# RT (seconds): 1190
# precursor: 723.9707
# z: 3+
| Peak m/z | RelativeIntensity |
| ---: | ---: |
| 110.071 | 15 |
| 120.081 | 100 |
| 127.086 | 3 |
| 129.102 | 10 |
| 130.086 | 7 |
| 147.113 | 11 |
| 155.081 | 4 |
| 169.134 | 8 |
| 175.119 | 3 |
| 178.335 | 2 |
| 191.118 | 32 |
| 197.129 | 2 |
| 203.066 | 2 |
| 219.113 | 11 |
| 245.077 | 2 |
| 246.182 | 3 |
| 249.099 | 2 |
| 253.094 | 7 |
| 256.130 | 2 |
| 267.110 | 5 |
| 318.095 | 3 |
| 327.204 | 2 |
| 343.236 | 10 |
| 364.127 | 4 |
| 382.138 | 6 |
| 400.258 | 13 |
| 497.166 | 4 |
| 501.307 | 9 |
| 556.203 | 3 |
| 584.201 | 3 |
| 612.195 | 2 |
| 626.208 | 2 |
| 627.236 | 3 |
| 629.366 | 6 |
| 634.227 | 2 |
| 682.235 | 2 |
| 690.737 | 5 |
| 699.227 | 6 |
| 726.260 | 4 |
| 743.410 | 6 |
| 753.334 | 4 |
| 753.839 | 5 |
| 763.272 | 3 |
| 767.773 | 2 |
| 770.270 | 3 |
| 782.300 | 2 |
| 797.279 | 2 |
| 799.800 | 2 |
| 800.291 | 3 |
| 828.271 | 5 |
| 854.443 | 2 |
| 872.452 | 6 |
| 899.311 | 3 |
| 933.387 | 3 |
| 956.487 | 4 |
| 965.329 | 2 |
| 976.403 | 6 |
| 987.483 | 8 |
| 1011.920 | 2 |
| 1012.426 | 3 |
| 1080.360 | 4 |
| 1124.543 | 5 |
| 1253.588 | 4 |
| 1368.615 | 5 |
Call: FASDDEHDEHDENGATGPVK 99%
Mods: none
Calculated mass: 2168.8883 Da
Share of listed intensity explained: 83%
Cleavages seen: 16 of 19
Protein: Lupus La protein (SSB, P05455)
Protein positions: 364-383
Protein's organism: Homo sapiens
Neutral mass: 2168.890 Da
Annotation: 110.071 imm(H); 120.081 imm(F); 127.086 GP-CO internal; 129.102 y1-H2O; 130.086 y1-NH3; 147.113 y1; 155.081 GP internal; 169.134 PV-CO internal; 191.118 a2; 197.129 PV internal; 203.066 SD internal; 219.113 b2; 245.077 DE internal; 246.182 y2; 249.099 EH-H2O internal; 253.094 HD internal; 256.130 TGP internal; 267.110 EH internal; 318.095 SDD internal; 343.236 y3; 364.127 DEH-H2O internal; 382.138 DEH internal; 400.258 y4; 497.166 DDEH internal; 501.307 y5; 629.366 y7; 743.410 y8; 753.334 y14(2+); 753.839 y14(2+) iso1; 799.800 b14(2+); 854.443 y9-H2O; 872.452 y9; 899.311 b8-H2O; 976.403 y18(2+); 987.483 y10; 1011.920 y19(2+); 1012.426 y19(2+) iso1; 1124.543 y11; 1253.588 y12; 1368.615 y13

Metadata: The sample under study is from Homo sapiens. The study asks which human proteins physically associate with Amuc_2172, a GCN5-related acetyltransferase from Akkermansia muciniphila that acts as a histone lactylation transferase. HEK293T cells expressing Flag-tagged Amuc_2172 or a control vector were subjected to anti-Flag immunoprecipitation, and the co-purified proteins were identified by LC-MS/MS. Conditions of this sample: strain: HEK293T; material: cells; genotype: control vector; treatment: control (empty vector); extract: anti-Flag immunoprecipitation. Peptides were produced with trypsin as the protease. MS2 spectra: HCD, acquired on Orbitrap Fusion Lumos.